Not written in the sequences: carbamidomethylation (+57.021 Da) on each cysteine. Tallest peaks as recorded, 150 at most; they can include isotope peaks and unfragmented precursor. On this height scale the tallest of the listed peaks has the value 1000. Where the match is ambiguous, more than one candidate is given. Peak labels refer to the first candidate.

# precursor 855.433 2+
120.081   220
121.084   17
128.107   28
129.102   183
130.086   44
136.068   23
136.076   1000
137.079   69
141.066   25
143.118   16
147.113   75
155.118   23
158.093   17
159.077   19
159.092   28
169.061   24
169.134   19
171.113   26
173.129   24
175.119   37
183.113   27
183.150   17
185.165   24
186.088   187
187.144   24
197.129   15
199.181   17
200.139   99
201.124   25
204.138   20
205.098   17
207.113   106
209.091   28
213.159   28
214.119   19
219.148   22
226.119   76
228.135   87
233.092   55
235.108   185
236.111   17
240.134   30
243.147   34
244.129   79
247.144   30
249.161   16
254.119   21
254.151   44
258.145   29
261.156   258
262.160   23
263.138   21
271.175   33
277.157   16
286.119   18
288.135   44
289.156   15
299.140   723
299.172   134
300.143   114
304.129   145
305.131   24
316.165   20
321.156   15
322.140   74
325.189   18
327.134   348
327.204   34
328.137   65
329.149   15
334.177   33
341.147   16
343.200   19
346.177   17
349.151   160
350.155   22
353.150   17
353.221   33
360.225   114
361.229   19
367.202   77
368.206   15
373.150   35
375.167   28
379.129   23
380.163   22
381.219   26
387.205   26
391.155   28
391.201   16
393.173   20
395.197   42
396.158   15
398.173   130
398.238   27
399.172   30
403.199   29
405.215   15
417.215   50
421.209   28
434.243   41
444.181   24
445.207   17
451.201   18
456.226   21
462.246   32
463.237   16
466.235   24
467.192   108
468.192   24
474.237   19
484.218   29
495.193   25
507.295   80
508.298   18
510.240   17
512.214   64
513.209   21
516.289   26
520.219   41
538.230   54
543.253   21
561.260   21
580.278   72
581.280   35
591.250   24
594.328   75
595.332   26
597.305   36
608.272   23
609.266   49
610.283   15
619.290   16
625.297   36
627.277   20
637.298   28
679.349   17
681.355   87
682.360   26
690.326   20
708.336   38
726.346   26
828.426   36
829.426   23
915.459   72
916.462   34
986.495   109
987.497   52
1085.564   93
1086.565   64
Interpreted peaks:
- 136.076: Imm-Y
- 299.140: a2
- 327.134: b2
- 261.156: y2
- 120.081: Imm-F
- 186.088: int AN
- 235.108: int YA
- 129.102: y1-18
- 349.151: int YAN
- 304.129: int SFS-18
- 299.172: int ANI
- 398.173: b3
- 300.143: a2 M+1
- 360.225: y3
- 986.495: y9
- 207.113: int YA-28
- 200.139: int NI-28
- 1085.564: y10
- 681.355: y6
- 228.135: int NI
- 507.295: y4
- 244.129: y2-17
- 147.113: y1
- 594.328: y5
- 322.140: int SFS
- 915.459: y8
- 137.079: Imm-Y M+1
- 328.137: b2 M+1
- 512.214: b4
- 1086.565: y10 M+1
- 987.497: y9 M+1
- 130.086: y1-17
- 597.305: a5
- 625.297: b5
- 828.426: y7
- 916.462: y8 M+1
- 327.204: int NIV
- 243.147: y2-18
- 334.177: int SFV
- 247.144: int FV
- 240.134: int VAS-18
- 484.218: a4
- 258.145: int VAS
- 421.209: int SSFV
- 213.159: int IV
- 398.238: int ANIV
- 595.332: y5 M+1
- 682.360: y6 M+1
- 171.113: int VA
- 141.066: int AS-18
- 495.193: b4-17
- 305.131: int SFS-18 M+1
- 185.165: int IV-28
- 829.426: y7 M+1
- 262.160: y2 M+1
- 608.272: b5-17
- 380.163: b3-18
- 350.155: int YAN M+1
- 219.148: int FV-28
- 316.165: int SFV-18
- 343.200: y3-17
- 361.229: y3 M+1
- 159.077: int AS
- 214.119: int VN
- 508.298: y4 M+1
- 121.084: Imm-F M+1
- 236.111: int YA M+1
- 158.093: int AN-28
- 143.118: int VA-28
- 405.215: int VASF
Rank 1: YYANIVASFSSFVNK, probability 0.99
Modified residues: none
Formula: C81H116N18O23
Calculated mass: 1708.8461 Da
Intensity explained: 74%
Cleavages seen: 13 of 14
Protein: Metallo-beta-lactamase family protein (TDE_1078, Q73NS4)
Neutral mass: 1708.851 Da
Residues whose order the peaks leave open: none

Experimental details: Sample origin: Treponema denticola ATCC 35405. Experimental condition: strain: ATCC 35405. The protease used was trypsin. Fragmentation was carried out by HCD, with Q Exactive as the instrument.